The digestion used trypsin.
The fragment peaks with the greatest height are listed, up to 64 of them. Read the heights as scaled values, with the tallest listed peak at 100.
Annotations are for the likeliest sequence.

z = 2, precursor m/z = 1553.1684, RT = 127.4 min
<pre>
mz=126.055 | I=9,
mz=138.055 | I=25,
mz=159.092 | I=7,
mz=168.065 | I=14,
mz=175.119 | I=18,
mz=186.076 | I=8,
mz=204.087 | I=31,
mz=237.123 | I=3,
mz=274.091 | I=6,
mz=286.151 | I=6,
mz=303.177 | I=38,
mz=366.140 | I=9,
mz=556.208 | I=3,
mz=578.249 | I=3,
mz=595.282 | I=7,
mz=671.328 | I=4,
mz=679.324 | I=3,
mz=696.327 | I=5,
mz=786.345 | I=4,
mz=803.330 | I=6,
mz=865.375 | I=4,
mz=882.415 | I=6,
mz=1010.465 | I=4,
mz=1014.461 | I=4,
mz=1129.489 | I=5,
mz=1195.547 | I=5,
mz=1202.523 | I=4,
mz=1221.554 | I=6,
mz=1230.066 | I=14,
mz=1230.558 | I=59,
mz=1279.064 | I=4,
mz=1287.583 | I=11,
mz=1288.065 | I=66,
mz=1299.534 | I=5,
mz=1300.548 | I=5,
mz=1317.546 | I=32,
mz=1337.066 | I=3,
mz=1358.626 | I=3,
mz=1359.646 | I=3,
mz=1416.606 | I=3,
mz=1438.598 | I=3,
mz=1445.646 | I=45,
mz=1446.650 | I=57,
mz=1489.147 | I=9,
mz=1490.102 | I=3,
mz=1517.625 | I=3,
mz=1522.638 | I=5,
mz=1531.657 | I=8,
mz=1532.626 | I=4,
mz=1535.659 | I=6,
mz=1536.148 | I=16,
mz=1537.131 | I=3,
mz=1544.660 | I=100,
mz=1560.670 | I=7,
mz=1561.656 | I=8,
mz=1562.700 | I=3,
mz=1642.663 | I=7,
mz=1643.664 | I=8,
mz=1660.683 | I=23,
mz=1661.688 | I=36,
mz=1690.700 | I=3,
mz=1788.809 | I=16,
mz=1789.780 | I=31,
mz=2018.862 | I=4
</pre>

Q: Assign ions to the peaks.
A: 1544.660 p-NH3 2+, 1446.650 y11 13C, 1445.646 y11, 303.177 y2, 1661.688 b13 13C, 1317.546 b10, 1660.683 b13, 175.119 y1, 1230.066 y19 2+, 1287.583 y20 2+, 1643.664 b13-NH3, 595.282 y4, 1560.670 y12, 1642.663 b13-H2O, 159.092 imm. W, 286.151 y2-NH3, 803.330 b6, 882.415 y6, 1221.554 y19-NH3 2+, 1300.548 b10-H2O 13C, 696.327 y5, 1299.534 b10-H2O, 1195.547 y9, 1202.523 b9, 1279.064 y20-NH3 2+, 1010.465 y7, 865.375 y6-NH3, 1416.606 b11, 578.249 y4-NH3, 1358.626 y10

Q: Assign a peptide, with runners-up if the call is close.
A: ETWDDRWVNDVEDSYGQQWTYEQR
Assignment confidence: high

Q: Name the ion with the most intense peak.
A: The peak at m/z 1544.660 belongs to p-NH3 2+, i.e. the whole peptide after loss of ammonia.

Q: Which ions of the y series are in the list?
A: y1, y2, y4, y5, y6, y7, y9, y10, y11, y12, y19 and y20.

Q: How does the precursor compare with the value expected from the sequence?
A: Computed m/z 1553.1659, giving +1.6 ppm error.